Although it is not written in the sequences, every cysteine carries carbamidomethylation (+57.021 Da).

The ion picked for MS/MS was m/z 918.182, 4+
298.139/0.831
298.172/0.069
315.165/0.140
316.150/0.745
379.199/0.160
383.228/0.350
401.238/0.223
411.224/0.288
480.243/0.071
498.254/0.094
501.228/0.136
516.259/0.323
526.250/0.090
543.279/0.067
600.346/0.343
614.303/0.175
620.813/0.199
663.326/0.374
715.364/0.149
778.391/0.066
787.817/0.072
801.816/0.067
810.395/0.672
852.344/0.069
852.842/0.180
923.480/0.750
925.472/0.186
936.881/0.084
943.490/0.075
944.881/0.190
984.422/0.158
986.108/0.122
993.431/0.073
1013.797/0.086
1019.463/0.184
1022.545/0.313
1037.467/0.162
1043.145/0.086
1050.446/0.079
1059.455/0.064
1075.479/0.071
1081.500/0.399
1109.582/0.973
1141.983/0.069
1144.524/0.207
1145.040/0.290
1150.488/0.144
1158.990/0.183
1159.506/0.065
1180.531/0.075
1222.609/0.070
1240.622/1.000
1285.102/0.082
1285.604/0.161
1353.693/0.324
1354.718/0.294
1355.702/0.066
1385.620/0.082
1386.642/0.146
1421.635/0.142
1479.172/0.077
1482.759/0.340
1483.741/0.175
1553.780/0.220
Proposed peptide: IDSINATNASNSGHPTSCASMAEIMSVLFFHTMK - high, 90%
Modifications: only the fixed ones
Calculated monoisotopic mass: 3668.6732 Da
Share of listed intensity explained: 68%
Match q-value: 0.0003
Precursor neutral mass: 3668.699 Da
Ions assigned: 298.14 is b3-H2O; 315.17 is internal-SIN; 316.15 is b3; 379.20 is y3; 411.22 is b4-H2O; 498.25 is y4-H2O; 516.26 is y4; 526.25 is b5-NH3; 543.28 is b5; 620.81 is y10²⁺; 663.33 is y5; 715.36 is b7; 810.40 is y6; 923.48 is y7; 984.42 is b20-H2O²⁺; 993.43 is b20²⁺; 1019.46 is y28³⁺; 1022.55 is y8; 1043.15 is y29³⁺; 1050.45 is b21-NH3²⁺; 1109.58 is y9; 1144.52 is y20²⁺; 1150.49 is b23-NH3²⁺; 1158.99 is b23²⁺; 1222.61 is y10-H2O; 1240.62 is y10; 1285.10 is y23²⁺; 1285.60 is y23²⁺ isotope; 1353.69 is y11; 1385.62 is y25²⁺; 1421.64 is b28-H2O²⁺; 1482.76 is y12; 1553.78 is y13

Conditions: Proteolysis: trypsin. The peptides were measured on Q Exactive Plus.